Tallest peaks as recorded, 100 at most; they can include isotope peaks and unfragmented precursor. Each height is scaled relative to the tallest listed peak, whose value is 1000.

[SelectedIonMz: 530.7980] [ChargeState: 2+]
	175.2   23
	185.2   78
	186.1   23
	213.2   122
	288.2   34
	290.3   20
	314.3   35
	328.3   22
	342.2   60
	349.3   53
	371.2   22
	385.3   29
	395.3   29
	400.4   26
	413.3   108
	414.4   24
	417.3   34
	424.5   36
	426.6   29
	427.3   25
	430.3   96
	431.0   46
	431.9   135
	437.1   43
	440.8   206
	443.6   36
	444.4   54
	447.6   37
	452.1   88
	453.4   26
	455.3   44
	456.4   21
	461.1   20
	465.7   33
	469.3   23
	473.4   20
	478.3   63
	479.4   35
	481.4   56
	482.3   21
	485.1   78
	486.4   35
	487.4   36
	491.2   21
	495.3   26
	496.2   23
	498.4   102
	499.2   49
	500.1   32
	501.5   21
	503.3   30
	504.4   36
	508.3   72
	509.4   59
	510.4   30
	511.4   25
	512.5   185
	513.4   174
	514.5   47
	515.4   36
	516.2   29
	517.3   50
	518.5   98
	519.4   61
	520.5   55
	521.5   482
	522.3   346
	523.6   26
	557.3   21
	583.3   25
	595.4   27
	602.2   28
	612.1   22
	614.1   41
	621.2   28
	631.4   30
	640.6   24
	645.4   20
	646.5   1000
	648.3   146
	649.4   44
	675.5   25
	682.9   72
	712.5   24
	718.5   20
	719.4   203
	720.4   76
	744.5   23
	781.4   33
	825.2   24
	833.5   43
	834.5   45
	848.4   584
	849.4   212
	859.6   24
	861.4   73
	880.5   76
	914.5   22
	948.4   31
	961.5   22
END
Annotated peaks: 349.3 = y3 | 478.3 = y4 | 648.3 = y6 | 719.4 = y7 | 848.4 = y8 | 961.5 = y9 | 213.2 = b2 | 342.2 = b3 | 413.3 = b4 | 583.3 = b6 | 712.5 = b7 | 914.5 = b9 | 631.4 = y6-NH3 | 395.3 = b4-H2O | 508.3 = b5-H2O | 185.2 = a2 | 314.3 = a3 | 385.3 = a4 | 498.4 = a5 | 521.5 = precursor-H2O 2+ | 414.4 = b4 iso1 | 649.4 = y6 iso1 | 720.4 = y7 iso1 | 849.4 = y8 iso1
Putative peptide: VLEALGETTK
Estimated confidence: confident, 99%
Molecular formula: C46H81N11O17
Calculated monoisotopic mass: 1059.5812 Da
Taxon: Ceratopteris richardii

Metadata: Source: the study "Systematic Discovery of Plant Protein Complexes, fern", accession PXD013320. The sample was obtained from Ceratopteris richardii. Experimental condition: run type: fraction series; material: frond extract; extract: native extract, size exclusion chromatography. The proteins underwent trypsin digestion. Instrument | Orbitrap Fusion. Low-resolution MS/MS; allow 0.5 m/z on fragment masses.